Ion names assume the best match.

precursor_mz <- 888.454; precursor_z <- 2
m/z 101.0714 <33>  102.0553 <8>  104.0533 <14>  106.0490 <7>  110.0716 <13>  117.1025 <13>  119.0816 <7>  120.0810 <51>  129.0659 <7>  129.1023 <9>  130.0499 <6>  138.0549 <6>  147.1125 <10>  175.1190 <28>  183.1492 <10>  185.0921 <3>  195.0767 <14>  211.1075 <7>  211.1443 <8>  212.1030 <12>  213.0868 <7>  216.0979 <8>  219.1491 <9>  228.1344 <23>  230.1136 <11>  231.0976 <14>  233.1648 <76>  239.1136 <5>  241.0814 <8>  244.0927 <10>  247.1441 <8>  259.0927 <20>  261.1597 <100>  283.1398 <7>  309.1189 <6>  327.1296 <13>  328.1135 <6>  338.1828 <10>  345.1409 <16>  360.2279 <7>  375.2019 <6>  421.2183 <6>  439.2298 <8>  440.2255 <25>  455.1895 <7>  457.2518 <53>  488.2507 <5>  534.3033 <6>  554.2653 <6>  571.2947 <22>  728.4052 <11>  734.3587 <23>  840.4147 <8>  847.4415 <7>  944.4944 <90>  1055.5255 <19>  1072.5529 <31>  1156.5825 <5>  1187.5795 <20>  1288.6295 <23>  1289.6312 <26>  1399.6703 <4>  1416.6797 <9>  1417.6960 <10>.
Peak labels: 101.07 = immonium Q, 120.08 = immonium F, 175.12 = y1, 183.15 = int. PI-CO, 211.14 = int. PI, 212.10 = int. NP, 216.10 = int. DQ-CO, 219.15 = int. FV-CO, 228.13 = int. VQ, 230.11 = int. QT, 233.16 = a2, 244.09 = int. DQ, 247.14 = int. FV, 261.16 = b2, 283.14 = int. PGQ, 327.13 = int. QTD-H2O, 345.14 = int. QTD, 360.23 = b3, 375.20 = int. FVQ, 440.23 = y4-NH3, 457.25 = y4, 488.25 = int. PIYN, 554.27 = y5-NH3, 571.29 = y5, 734.36 = y6, 847.44 = y7, 944.49 = y8, 1055.53 = y9-NH3, 1072.55 = y9, 1187.58 = y10, 1288.63 = y11, 1289.63 = y11 13C, 1416.68 = y12
Call: IFVQTDQPIYNPGQR, 0.99
Calculated monoisotopic mass: 1774.9002 Da
Matched intensity: 75%
Bond coverage: 11 of 14
Neutral mass: 1774.893 Da
Specificity: one end was not made by the enzyme

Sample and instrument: The analysed material came from Rattus norvegicus. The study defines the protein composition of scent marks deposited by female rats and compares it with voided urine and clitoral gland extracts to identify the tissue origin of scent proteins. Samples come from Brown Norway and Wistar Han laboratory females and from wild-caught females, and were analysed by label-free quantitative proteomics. The sample: method: nanoLC-MS/MS, data-dependent acquisition, label-free. Protease: trypsin.